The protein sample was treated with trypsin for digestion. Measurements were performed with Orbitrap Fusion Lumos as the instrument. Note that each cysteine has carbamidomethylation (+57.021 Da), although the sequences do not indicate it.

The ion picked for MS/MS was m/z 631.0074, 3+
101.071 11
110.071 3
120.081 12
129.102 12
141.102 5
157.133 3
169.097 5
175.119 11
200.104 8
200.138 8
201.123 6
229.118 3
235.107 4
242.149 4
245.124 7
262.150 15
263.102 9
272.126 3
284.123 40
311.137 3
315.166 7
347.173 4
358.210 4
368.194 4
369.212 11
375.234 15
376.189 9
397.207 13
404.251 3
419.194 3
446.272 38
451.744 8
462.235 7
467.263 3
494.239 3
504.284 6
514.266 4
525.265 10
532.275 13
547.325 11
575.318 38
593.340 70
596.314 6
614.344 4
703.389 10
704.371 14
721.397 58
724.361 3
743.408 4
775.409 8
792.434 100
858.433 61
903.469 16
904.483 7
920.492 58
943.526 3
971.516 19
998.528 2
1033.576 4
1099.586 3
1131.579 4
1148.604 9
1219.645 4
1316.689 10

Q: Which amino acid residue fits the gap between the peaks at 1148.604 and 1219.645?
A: For a gap of 71.041, the match is alanine (A), with residue mass 71.037.

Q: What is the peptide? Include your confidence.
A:
#1 AKDFLPADIQAQFAISR	99%

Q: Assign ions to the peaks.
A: 101.07 -> imm. Q | 120.08 -> imm. F | 141.10 -> internal PA-CO | 169.10 -> internal PA | 175.12 -> y1 | 200.10 -> internal QA | 200.14 -> b2 | 201.12 -> internal IS | 229.12 -> internal DI | 235.11 -> internal DF-CO | 242.15 -> internal IQ | 245.12 -> y2-NH3 | 262.15 -> y2 | 263.10 -> internal DF | 284.12 -> internal PAD | 315.17 -> b3 | 347.17 -> internal AQF | 358.21 -> y3-NH3 | 375.23 -> y3 | 397.21 -> internal LPAD | 446.27 -> y4 | 451.74 -> y8-H2O^2 | 462.24 -> b4 | 504.28 -> internal KDFL | 525.27 -> internal PADIQ | 547.33 -> a5 | 575.32 -> b5 | 593.34 -> y5 | 703.39 -> y6-H2O | 704.37 -> y6-NH3 | 721.40 -> y6 | 743.41 -> b7 | 775.41 -> y7-NH3 | 792.43 -> y7 | 858.43 -> b8 | 903.47 -> y8-NH3 | 920.49 -> y8 | 943.53 -> a9 | 971.52 -> b9 | 1033.58 -> y9 | 1099.59 -> b10 | 1131.58 -> y10-NH3 | 1148.60 -> y10 | 1219.65 -> y11 | 1316.69 -> y12

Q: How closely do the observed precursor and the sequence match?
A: We calculate m/z 631.0073, so the error is +0.2 ppm.